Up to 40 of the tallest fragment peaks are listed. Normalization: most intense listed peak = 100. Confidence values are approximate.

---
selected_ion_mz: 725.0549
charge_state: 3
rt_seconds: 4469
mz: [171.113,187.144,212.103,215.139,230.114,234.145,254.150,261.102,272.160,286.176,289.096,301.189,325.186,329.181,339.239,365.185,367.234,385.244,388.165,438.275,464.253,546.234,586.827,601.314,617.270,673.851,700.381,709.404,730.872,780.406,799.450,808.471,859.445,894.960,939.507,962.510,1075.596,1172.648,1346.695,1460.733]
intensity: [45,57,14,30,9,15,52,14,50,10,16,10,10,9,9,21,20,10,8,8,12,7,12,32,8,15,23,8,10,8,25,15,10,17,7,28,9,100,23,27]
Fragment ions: 1172.648 is y10; 187.144 is int TI-CO; 254.150 is b3-H2O; 272.160 is b3; 171.113 is b2; 601.314 is y5; 215.139 is int TI; 962.510 is y8; 1460.733 is y12; 799.450 is y7; 700.381 is y6; 1346.695 is y11; 365.185 is y3; 367.234 is b4-H2O; 894.960 is y16²⁺; 289.096 is int NC[Propionamide]; 673.851 is y11²⁺; 234.145 is y2; 261.102 is int NC[Propionamide]-CO; 212.103 is int ASA-H2O; 464.253 is y4; 586.827 is y10²⁺; 286.176 is int TIA; 730.872 is y12²⁺; 859.445 is y15²⁺; 385.244 is b4; 230.114 is int ASA; 1075.596 is y9; 329.181 is int ASAV; 780.406 is y13²⁺; 438.275 is b5-H2O; 709.404 is int PLYVVH; 388.165 is int VNC[Propionamide]
Peptide: AVTIASAVNC[Propionamide]PLYVVHVMSK
Confidence in the match: firm, 99%
Not ruled out: none in contention
Mods: propionamide on C10; Elemental formula: C97H161N25O27S2; Calculated mass: 2172.1435 Da; Precursor mass error: -0.3 ppm; Explained intensity: 92%; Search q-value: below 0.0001; From protein: Dihydropyrimidinase (DPYS, E1BFN6); Location: 270-289; Neutral mass: 2172.143 Da; Residues whose order the peaks leave open: A1-V2, S6-A7, S19-K20

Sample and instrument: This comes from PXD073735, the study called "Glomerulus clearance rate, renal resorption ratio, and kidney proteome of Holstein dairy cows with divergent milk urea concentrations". Organism: Bos taurus. Conditions of this sample: strain: German Holstein; material: kidney cortex and medulla; medium: total mixed ration, 15% crude protein. The protein sample was treated with trypsin for digestion. Instrument for these spectra: Q Exactive HF.